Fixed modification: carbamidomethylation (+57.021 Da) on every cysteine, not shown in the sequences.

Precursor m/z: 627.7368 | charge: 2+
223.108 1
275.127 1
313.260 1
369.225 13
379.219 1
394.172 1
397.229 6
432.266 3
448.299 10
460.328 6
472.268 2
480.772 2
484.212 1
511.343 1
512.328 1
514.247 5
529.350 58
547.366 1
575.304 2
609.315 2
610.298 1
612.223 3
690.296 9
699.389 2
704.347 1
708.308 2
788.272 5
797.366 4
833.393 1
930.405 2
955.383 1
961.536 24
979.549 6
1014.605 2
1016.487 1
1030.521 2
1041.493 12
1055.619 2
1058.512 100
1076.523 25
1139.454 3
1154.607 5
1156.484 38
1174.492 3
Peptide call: RS(+79.97)EEHS(+79.97)PPR (probable, 90%)
Formula: C44H73N17O22P2
Precursor mass error: -0.1 ppm
Explained intensity: 6%
Cleavages seen: 1 of 8
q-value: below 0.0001
Source protein: RNA-binding protein 12B (RBM12B, Q8IXT5)
Protein positions: 249-257
Species: Homo sapiens
Measured neutral mass: 1253.459 Da
Residues the ladder does not order: R1-S6, P7-R9
Peak assignments: 369.225: y3; 484.212: b4-H3PO4; 575.304: y5-H3PO4; 704.347: y6-H3PO4; 788.272: b6-H3PO4; 833.393: y7-H3PO4

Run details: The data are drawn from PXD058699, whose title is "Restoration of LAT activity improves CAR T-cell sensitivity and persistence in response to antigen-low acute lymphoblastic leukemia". The origin of the sample is Homo sapiens. Protein cleavage by trypsin. Spectra from Q Exactive HF-X. Fragment peaks have been charge-reduced to 1+ wherever their charge could be determined.